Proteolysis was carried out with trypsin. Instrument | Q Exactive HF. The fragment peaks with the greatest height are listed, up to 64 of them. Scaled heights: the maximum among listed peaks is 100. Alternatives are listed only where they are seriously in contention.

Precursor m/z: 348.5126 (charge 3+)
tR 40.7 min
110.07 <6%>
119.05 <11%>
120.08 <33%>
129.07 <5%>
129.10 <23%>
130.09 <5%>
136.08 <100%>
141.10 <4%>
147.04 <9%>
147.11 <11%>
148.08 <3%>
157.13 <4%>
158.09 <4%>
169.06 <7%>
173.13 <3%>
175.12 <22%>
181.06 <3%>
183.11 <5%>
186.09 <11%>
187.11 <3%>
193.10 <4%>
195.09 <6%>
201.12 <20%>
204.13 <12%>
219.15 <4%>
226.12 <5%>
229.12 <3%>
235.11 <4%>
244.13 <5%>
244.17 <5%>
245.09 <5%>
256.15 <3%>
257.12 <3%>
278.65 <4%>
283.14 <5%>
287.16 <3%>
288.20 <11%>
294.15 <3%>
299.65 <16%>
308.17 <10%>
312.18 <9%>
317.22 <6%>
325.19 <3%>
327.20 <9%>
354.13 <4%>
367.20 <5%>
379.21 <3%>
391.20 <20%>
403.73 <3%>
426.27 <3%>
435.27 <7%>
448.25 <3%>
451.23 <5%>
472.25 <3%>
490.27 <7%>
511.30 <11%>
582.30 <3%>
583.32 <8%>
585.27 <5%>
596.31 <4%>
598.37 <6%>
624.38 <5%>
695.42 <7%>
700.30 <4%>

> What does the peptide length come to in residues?
A total of 8 residues.

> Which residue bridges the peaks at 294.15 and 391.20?
The gap comes to 97.05. The residue that fits is proline (P), residue mass 97.05.

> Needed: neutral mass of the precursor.
1042.516 Da, calculated as (m/z − 1.00728) × 3.

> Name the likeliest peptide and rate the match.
{"YFDKVPM(+15.99)K": "firm"}

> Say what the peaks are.
120.08 immonium F, 129.10 y1-H2O, 130.09 y1-NH3, 136.08 immonium Y, 147.11 y1, 283.14 a2, 294.15 y2, 327.20 y3-CH4SO, 367.20 y6^2, 391.20 y3, 426.27 y4-CH4SO, 490.27 y4

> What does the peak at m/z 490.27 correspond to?
The ion y4 accounts for m/z 490.27: the last 4 residues (VPMK), charge 1+.

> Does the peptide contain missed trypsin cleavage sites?
Number missed: 1, directly after K4.

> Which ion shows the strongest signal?
That peak, m/z 136.08, is immonium Y: the immonium ion of tyrosine.